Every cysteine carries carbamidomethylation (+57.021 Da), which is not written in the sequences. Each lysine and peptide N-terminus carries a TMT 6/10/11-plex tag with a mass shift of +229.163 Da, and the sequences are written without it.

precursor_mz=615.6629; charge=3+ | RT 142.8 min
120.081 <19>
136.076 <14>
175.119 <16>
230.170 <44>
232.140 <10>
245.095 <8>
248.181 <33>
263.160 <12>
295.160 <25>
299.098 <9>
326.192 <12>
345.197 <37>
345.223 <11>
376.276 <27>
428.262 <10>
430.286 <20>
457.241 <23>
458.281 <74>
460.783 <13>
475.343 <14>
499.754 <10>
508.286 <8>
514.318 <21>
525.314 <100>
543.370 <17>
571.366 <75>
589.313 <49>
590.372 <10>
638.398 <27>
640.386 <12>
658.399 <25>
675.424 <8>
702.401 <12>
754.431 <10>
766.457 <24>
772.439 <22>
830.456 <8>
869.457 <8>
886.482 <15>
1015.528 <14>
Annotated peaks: 525.314 -> y5-CH4SO | 571.366 -> b3 | 458.281 -> b2 | 589.313 -> y5 | 230.170 -> tag ion | 345.197 -> b1 | 638.398 -> y6-CH4SO | 658.399 -> b4 | 295.160 -> y5^2+ | 766.457 -> y7-CH4SO | 772.439 -> b5 | 430.286 -> a2 | 543.370 -> a3 | 175.119 -> y1 | 886.482 -> b6 | 1015.528 -> b7 | 702.401 -> y6 | 640.386 -> b4-H2O | 263.160 -> y5-CH4SO^2+ | 345.223 -> y3 | 232.140 -> y2 | 428.262 -> y4-CH4SO | 754.431 -> b5-H2O | 245.095 -> PM(ox) internal | 830.456 -> y7 | 869.457 -> b6-NH3
Rank 1: DLISNNEQLPM(ox)LGR
Confidence: 99%
Competing matches: nothing close
Modified residues: oxidation on M11
Formula: C75[13C]4H134N21[15N]O26S
Calculated mass: 1843.9665 Da
Explained intensity: 76%
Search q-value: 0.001
Order not fixed by the main ion series: P10-M11

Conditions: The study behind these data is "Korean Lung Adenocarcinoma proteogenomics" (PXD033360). The sample material stems from Homo sapiens. Experimental condition: material: lung tissue; clinical group: never-smoker lung adenocarcinoma without EGFR or ALK alteration; extract: tryptic peptides, high-pH reversed-phase fraction, global proteome; fraction: 10. The peptides result from digestion with trypsin. Spectra from Q Exactive, fragmentation method HCD.